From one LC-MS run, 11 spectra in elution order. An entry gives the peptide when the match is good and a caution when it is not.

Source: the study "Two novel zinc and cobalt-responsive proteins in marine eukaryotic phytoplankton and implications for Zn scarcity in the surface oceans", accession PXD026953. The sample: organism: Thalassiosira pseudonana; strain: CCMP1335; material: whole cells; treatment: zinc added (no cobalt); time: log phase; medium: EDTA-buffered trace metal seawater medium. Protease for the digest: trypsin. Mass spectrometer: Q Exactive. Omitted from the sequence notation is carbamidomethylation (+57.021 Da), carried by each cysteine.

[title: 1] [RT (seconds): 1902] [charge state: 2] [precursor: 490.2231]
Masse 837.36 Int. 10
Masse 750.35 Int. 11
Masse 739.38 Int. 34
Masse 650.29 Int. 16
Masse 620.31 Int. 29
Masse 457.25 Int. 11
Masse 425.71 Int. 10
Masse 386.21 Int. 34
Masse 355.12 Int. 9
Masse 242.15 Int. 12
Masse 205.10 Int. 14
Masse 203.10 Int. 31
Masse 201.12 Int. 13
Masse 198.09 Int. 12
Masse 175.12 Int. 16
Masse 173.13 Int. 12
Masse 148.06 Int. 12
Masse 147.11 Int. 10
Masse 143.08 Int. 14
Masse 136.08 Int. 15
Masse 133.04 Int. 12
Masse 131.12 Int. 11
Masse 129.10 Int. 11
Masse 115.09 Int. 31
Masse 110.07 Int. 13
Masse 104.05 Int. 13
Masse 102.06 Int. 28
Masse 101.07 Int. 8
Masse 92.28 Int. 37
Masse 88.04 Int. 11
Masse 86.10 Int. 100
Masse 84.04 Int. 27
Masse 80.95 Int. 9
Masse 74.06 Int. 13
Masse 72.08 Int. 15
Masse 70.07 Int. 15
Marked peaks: 175.12 y1 +R, 386.21 y4 +PGG, 457.25 y5 +A, 620.31 y6 +Y, 837.36 y8 +GC, 143.08 b2 +AA, 115.09 a2, 70.07 imm P, 133.04 imm C(cam), 136.08 imm Y
Match: AAGCYAPGGR (probable)
Calculated mass: 978.4341 Da | Backbone bonds with an ion: 5 of 9

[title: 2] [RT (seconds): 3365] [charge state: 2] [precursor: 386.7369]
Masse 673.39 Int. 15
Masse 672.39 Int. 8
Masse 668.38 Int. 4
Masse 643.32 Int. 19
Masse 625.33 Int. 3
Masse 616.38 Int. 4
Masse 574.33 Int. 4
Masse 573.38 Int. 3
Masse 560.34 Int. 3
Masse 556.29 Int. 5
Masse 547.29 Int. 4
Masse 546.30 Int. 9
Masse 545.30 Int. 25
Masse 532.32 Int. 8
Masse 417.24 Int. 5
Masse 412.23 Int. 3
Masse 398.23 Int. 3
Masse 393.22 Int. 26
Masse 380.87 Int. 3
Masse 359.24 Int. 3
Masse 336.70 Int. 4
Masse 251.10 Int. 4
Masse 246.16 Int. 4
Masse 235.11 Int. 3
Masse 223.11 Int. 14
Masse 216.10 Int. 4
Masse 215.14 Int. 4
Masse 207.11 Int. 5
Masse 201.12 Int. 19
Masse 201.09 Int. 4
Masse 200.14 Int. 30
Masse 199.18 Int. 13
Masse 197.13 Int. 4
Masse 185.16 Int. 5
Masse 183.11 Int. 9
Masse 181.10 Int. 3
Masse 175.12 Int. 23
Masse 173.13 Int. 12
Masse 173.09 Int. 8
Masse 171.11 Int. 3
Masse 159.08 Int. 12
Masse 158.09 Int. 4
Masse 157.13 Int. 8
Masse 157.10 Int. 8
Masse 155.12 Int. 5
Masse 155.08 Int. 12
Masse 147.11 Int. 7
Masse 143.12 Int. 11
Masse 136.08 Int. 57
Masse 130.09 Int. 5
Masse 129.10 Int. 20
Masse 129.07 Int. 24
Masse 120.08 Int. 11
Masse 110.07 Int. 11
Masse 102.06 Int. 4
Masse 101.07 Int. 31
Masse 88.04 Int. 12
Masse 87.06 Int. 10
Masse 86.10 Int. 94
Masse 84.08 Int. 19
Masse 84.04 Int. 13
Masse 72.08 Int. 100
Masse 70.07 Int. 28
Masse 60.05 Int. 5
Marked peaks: no assignments
Match: unassigned

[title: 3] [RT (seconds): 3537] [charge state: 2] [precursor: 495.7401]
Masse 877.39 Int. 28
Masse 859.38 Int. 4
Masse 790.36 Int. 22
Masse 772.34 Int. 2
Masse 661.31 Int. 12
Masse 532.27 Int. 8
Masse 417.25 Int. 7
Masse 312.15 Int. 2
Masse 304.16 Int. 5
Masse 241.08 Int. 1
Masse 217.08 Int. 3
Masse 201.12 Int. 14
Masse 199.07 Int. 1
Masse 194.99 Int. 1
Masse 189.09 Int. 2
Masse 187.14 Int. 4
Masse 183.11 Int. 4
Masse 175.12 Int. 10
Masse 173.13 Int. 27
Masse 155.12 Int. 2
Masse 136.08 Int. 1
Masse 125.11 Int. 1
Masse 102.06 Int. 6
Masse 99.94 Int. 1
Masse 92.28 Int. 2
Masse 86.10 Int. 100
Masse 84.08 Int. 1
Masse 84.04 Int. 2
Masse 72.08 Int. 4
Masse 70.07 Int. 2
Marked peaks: 175.12 y1 +R, 304.16 y2 +E, 417.25 y3 +I, 532.27 y4 +D, 661.31 y5 +E, 790.36 y6 +E, 877.39 y7 +S, 201.12 b2 +LS, 772.34 y6-H2O, 859.38 y7-H2O, 183.11 b2-H2O, 312.15 b3-H2O, 173.13 a2, 189.09 SE-CO internal, 199.07 SE-H2O internal, 217.08 SE internal, 84.04 imm E-H2O, 86.10 imm L/I, 102.06 imm E
Match: LSEEDIER (confident)
Calculated mass: 989.4666 Da | Backbone bonds with an ion: 7 of 7 | From protein: Heat shock protein/chaperone (hsp70_4, B8BWB9)

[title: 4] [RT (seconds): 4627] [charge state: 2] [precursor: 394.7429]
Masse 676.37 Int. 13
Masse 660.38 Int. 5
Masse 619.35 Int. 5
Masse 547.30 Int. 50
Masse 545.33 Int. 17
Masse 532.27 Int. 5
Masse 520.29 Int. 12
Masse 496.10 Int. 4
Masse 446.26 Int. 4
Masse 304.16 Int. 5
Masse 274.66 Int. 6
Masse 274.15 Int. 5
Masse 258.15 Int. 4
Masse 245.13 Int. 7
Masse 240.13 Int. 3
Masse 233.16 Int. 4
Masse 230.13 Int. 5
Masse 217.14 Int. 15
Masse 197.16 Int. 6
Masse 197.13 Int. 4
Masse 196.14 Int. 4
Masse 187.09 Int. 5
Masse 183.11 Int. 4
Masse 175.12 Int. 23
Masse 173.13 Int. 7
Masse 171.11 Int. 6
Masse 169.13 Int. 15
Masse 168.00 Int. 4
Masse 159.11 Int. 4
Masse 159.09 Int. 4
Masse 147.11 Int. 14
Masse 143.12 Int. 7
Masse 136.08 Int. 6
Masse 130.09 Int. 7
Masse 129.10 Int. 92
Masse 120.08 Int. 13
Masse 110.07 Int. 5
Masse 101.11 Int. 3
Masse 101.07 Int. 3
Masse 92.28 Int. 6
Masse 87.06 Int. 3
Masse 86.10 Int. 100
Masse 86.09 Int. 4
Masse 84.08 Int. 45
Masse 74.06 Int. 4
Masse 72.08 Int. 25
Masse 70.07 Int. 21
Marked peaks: no assignments
Match: no confident match

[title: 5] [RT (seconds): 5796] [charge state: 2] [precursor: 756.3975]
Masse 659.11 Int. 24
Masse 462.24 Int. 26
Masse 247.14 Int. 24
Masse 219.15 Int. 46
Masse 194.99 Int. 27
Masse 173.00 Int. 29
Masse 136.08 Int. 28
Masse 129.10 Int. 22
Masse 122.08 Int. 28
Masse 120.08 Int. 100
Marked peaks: no assignments
Match: unknown

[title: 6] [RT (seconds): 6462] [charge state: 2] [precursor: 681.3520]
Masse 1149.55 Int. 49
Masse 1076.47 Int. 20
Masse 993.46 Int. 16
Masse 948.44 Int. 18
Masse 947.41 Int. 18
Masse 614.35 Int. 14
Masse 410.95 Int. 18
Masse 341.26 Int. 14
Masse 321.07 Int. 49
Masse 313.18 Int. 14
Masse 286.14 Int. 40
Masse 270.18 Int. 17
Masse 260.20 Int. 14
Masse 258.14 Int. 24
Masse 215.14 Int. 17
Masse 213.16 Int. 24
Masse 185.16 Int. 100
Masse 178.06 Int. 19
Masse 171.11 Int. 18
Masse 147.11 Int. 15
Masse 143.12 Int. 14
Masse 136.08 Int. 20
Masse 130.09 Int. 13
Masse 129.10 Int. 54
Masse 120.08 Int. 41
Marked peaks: 147.11 y1 +K, 260.20 y2 +L, 993.46 y8, 1149.55 y10 +GV, 213.16 b2 +VI, 270.18 b3 +G, 129.10 y1-H2O, 130.09 y1-NH3, 185.16 a2
Match: VIGVDMTEEQLK (probable)
Calculated mass: 1360.6908 Da | Backbone bonds with an ion: 5 of 11 | From protein: Arsenite methyltransferase (THAPSDRAFT_7607, B8C702)

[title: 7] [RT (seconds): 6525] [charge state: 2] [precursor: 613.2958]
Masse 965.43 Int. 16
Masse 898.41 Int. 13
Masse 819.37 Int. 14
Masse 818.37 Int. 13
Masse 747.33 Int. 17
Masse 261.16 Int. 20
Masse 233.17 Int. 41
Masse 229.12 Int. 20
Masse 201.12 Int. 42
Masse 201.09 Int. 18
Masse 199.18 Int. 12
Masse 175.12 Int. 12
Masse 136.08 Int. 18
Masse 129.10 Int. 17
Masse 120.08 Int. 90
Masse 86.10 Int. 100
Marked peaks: 175.12 y1 +R, 747.33 y7, 818.37 y8 +A, 261.16 b2 +IF, 233.17 a2, 86.10 imm L/I, 120.08 imm F
Match: IFFAGDDDVAR (probable)
Calculated mass: 1224.5775 Da | Backbone bonds with an ion: 4 of 10 | From protein: Peptidase M16C associated domain-containing protein (THAPSDRAFT_22863, B8C3L2)

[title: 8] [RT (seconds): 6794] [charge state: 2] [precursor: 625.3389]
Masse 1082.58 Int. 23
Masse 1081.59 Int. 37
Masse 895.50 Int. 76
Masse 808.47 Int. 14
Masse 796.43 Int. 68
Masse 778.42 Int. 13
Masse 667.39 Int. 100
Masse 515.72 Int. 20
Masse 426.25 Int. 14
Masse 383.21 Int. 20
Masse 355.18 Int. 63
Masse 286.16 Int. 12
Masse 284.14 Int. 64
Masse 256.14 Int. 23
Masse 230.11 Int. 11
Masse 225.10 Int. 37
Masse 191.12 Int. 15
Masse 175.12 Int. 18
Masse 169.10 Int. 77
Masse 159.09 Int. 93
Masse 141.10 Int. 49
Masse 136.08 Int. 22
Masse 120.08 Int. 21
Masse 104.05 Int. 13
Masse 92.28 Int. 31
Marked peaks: no assignments
Match: no reliable match

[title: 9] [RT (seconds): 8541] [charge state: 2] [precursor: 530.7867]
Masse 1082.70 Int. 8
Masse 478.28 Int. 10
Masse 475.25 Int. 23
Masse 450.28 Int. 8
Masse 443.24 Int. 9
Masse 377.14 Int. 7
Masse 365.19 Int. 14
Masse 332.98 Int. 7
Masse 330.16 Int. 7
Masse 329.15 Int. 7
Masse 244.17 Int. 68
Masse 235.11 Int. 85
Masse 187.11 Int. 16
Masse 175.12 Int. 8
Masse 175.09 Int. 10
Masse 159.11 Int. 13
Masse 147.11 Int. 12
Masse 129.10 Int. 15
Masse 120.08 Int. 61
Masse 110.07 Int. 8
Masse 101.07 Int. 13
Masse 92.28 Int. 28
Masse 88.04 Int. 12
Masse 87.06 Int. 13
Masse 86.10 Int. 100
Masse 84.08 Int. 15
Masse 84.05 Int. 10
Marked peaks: no assignments
Match: unassigned

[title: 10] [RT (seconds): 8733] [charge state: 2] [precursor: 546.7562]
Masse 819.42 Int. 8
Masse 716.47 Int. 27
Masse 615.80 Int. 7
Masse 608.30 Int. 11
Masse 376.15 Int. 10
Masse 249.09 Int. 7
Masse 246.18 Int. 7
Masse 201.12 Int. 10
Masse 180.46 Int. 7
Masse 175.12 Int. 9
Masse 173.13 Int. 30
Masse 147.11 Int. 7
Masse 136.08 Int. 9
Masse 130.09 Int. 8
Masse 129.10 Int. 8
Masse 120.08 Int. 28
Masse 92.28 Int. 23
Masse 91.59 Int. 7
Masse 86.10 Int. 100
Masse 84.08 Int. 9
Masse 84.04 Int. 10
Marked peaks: no assignments
Match: no peptide assigned

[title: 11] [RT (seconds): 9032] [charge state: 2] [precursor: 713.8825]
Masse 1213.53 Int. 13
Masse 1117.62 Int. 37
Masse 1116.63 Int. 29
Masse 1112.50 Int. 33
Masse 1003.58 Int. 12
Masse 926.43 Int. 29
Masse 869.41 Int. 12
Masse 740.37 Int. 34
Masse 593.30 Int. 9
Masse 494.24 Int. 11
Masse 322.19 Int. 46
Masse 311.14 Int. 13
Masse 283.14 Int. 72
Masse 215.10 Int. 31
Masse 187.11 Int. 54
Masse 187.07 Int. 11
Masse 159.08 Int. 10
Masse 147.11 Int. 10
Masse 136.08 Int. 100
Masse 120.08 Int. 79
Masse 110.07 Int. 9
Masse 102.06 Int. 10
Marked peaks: no assignments
Match: unknown
Part of the spectrum fits: DVTGEGEFVGDFR/2 at m/z 714.32, with 215.10 b2, 322.19 y2, 494.24 y4, 593.30 y5, 740.37 y6, 926.43 y8, 1112.50 y10